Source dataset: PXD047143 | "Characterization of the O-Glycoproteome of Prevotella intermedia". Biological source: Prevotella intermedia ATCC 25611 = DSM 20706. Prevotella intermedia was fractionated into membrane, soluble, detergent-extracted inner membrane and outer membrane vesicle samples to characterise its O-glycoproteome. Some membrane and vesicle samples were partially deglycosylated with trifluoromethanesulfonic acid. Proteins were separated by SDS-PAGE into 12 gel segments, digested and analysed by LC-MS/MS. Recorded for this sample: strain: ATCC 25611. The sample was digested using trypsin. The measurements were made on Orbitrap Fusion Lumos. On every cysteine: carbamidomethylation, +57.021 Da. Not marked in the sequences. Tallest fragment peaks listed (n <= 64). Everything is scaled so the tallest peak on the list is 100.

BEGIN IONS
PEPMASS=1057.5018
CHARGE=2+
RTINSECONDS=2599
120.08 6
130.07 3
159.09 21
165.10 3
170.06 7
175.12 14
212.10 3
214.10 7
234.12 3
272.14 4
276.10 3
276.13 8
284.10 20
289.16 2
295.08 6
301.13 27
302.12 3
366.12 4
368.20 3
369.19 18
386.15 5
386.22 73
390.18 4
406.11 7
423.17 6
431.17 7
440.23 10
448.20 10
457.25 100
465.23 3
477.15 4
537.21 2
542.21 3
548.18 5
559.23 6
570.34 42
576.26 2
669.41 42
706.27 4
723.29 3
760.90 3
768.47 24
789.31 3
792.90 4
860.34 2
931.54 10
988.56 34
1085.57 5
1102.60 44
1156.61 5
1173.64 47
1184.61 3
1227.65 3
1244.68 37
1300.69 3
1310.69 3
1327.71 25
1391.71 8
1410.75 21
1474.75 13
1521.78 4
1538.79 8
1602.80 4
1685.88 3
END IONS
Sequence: WNFQM[+15.9949]M[+15.9949]AANGYVVIAPNR
Conf.: 99%
Competing matches: n/a
Modified residues: oxidation on M5 and oxidation on M6; Elemental formula: C94H140N26O26S2; Calculated mass: 2112.9874 Da; Error: +0.8 ppm; Explained intensity: 87%; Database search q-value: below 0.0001
Annotated peaks:
* 120.08 = immonium F
* 159.09 = immonium W
* 175.12 = y1
* 212.10 = int(PN)
* 272.14 = y2-NH3
* 276.10 = int(QM[+15.9949])
* 276.13 = int(FQ)
* 284.10 = b2-NH3
* 289.16 = y2
* 295.08 = int(M[+15.9949]M[+15.9949])
* 301.13 = b2
* 366.12 = int(M[+15.9949]M[+15.9949]A)
* 368.20 = y3-H2O
* 369.19 = y3-NH3
* 386.22 = y3
* 390.18 = int(NFQ)
* 423.17 = int(FQM[+15.9949])
* 431.17 = b3-NH3
* 440.23 = y4-NH3
* 448.20 = b3
* 457.25 = y4
* 537.21 = int(NFQM[+15.9949])
* 559.23 = b4-NH3
* 570.34 = y5
* 576.26 = b4
* 669.41 = y6
* 706.27 = b5-NH3
* 723.29 = b5
* 768.47 = y7
* 931.54 = y8
* 988.56 = y9
* 1085.57 = y10-NH3
* 1102.60 = y10
* 1156.61 = y11-NH3
* 1173.64 = y11
* 1227.65 = y12-NH3
* 1244.68 = y12
* 1327.71 = y13-CH4SO
* 1391.71 = y13
* 1474.75 = y14-CH4SO
* 1602.80 = y15-CH4SO